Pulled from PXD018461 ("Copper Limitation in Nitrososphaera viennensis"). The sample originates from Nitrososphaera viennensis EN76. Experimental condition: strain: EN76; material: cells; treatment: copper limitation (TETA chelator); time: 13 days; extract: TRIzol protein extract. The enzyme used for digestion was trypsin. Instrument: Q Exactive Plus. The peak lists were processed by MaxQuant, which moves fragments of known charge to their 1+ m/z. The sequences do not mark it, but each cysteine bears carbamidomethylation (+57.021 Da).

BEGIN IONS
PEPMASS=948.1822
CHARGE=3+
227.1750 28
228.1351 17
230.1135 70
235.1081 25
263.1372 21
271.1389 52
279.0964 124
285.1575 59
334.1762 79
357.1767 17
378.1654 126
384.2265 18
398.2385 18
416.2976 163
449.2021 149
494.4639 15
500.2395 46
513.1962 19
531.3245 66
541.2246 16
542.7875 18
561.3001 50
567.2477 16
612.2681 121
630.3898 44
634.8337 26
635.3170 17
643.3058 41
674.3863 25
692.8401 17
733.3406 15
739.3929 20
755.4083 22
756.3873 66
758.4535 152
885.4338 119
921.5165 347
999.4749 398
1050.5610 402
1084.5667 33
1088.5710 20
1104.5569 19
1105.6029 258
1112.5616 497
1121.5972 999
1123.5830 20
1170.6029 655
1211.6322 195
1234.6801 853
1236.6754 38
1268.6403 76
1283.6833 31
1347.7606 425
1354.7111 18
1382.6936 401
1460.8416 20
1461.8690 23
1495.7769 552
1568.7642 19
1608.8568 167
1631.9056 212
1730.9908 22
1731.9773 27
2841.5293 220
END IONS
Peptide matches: {"ERDLELENIVGNLLIAEYQVDKLR": 0.98}
PTMs: none; Matched intensity: 75%; Cleavages seen: 17 of 23; Source protein: Uncharacterized protein (NVIE_025950, A0A060HTV4); Position in protein: 8-31; Protein's organism: Nitrososphaera viennensis; Neutral mass: 2841.525 Da; Stretches of unproven order: E1-E5, K22-R24
Peak identities: y9 1121.5972, y10 1234.6801, b13 1495.7769, b9 1112.5616, y11 1347.7606, y8 1050.5610, b12 1382.6936, b8 999.4749, y7 921.5165, y14 1631.9056, b10 1211.6322, b14 1608.8568, y3 416.2976, y6 758.4535, b7 885.4338, b11 1268.6403, y4 531.3245, b6 756.3873, internal GNL 285.1575, internal VGN 271.1389, y9^2 561.3001, b8^2 500.2395, y5 630.3898, b5 643.3058, a9 1084.5667, internal LL 227.1750, b11^2 634.8337, y11^2 674.3863, y15 1730.9908, y12 1460.8416, b13-H2O^2 739.3929, y9-NH3 1104.5569, internal GNLL 398.2385, internal NIVG 384.2265, internal NI 228.1351, internal LEN 357.1767